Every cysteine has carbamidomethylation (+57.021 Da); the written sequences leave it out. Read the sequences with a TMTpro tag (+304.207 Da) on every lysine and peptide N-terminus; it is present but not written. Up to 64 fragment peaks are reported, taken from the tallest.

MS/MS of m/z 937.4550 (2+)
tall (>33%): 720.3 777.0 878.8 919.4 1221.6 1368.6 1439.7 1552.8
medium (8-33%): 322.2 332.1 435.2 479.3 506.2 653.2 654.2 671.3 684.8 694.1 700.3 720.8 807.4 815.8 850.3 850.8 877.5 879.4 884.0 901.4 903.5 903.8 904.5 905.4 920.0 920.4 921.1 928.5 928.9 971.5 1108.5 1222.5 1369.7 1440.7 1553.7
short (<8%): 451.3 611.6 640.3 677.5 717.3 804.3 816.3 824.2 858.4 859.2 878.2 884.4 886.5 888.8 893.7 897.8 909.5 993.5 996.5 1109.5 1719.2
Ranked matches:
* ETDDIDDIFALM[Oxidation]GV	99%
Precursor mass error: -1.8 ppm; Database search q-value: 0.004; Protein match: Nucleolus and neural progenitor protein (NEPRO, Q6NW34); Species: Homo sapiens; Residues the ladder does not order: T2-I5, M12-V14
Annotation: y3 322.2; y4 435.2; y5 506.2; y6 653.2; y9 996.5; y13 1440.7; b6 993.5; b7 1108.5; b8 1221.6; b9 1368.6; b10 1439.7; b11 1552.8; a5 850.3; precursor-H2O 2+ 928.5; y6 isotope 654.2; b8 isotope 1222.5; b9 isotope 1369.7; b11 isotope 1553.7

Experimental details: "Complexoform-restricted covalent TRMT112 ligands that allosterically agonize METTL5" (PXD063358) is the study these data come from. The biological material was derived from Homo sapiens. The sample: strain: Ramos; material: cells; extract: streptavidin enrichment of probe-labelled proteins (protein-directed ABPP); method: TMT multiplex, MS3, Orbitrap; multiplexed conditions: DMSO or competitors FWG-1A, FWG-1B, FWG-2A, FWG-2B (50 µM, 3 h) followed by alkyne probes FWG-3A, FWG-3B, FWG-4A, FWG-4B (10 µM, 1 h); fraction: 04. Digestion enzyme: trypsin. Fragmentation was done with CID. Expect fragment mass errors of up to 0.5 m/z.